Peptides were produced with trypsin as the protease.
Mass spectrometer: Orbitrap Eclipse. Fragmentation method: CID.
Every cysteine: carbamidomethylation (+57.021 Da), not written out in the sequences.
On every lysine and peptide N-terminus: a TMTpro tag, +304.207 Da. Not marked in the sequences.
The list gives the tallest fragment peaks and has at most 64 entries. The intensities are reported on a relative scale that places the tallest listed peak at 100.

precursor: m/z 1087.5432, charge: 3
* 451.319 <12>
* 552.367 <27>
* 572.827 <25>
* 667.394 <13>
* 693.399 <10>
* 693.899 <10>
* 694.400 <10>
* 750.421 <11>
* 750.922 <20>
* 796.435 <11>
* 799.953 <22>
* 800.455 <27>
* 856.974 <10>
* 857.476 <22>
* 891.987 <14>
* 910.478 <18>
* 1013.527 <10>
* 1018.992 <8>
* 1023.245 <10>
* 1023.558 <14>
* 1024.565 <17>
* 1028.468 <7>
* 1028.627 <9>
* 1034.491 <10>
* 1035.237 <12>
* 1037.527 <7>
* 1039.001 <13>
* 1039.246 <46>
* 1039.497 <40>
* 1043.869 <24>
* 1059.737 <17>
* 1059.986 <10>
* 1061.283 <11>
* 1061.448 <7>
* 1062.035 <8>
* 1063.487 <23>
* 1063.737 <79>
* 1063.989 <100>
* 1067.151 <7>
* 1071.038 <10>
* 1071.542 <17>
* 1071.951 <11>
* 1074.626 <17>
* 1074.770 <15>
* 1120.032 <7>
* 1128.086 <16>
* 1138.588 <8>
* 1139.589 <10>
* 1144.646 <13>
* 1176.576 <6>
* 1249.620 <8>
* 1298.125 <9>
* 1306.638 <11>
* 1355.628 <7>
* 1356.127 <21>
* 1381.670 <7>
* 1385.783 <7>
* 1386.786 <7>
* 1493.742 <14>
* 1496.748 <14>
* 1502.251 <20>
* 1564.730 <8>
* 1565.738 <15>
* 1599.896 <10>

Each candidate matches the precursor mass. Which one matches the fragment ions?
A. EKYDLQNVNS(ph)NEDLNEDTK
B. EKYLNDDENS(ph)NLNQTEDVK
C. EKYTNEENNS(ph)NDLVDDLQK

EKYDLQNVNS(ph)NEDLNEDTK, labeled A. b and y ions matched in the spectrum: 15 for A, 3 for B and 2 for C.

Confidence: very strong, 99%
Labelled peaks: 552.367 [y2+], 800.455 [b8++ isotope], 572.827 [b4++], 799.953 [b8++], 910.478 [y5+], 1024.565 [y6+ isotope], 1023.558 [y6+], 1144.646 [b4+], 667.394 [y3+], 451.319 [y1+], 796.435 [y4+], 750.421 [b7++], 856.974 [b9++], 694.400 [b6++ 2nd isotope], 693.899 [b6++ isotope], 693.399 [b6++], 1139.589 [y7+ isotope], 1138.588 [y7+], 1564.730 [y11-H3PO4+], 1249.620 [y8-H2O+], 1381.670 [y9+], 1386.786 [b6+ isotope], 1385.783 [b6+]